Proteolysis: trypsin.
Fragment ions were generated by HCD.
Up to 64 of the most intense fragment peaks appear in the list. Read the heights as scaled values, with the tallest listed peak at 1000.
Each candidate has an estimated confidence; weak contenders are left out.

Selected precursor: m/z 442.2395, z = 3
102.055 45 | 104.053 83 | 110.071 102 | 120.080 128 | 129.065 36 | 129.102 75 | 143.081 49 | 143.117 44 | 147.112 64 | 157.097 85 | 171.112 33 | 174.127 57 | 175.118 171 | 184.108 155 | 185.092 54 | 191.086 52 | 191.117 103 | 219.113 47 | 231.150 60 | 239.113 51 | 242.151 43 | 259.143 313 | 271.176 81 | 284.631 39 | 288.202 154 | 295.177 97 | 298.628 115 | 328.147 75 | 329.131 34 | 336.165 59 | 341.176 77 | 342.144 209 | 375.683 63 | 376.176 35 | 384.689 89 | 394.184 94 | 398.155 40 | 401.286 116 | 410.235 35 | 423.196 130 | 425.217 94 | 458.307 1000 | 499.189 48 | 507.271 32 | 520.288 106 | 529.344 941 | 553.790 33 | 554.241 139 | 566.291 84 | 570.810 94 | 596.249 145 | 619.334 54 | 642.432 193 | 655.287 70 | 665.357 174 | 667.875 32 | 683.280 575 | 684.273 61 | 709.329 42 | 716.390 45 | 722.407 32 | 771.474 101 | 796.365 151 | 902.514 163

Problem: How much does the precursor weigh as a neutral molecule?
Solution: With 1.00728 as the proton mass, (m/z − 1.00728) × 3 = 1323.697 Da.

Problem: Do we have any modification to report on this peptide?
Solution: No.

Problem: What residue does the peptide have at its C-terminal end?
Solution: R, that is, arginine.

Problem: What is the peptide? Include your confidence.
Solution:
1) SPTHMEIAGLLR: confident, 99%

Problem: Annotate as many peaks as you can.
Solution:
y4 458.307
y5 529.344
b6 683.280
b6++ 342.144
y6 642.432
y1 175.118
y8 902.514
y2 288.202
b7 796.365
int. PTHME 596.249
b5 554.241
b4 423.196
y3 401.286
y9++ 520.288
imm(H) 110.071
y7 771.474
y10++ 570.810
a2 157.097
imm(M) 104.053
y2-NH3 271.176
a6 655.287
int. PTH 336.165
b2 185.092
y11++ 619.334
int. TH 239.113
imm(E) 102.055
int. GL-CO 143.117
int. IAG 242.151
int. PTHMEI 709.329
int. AG 129.065
int. GL 171.112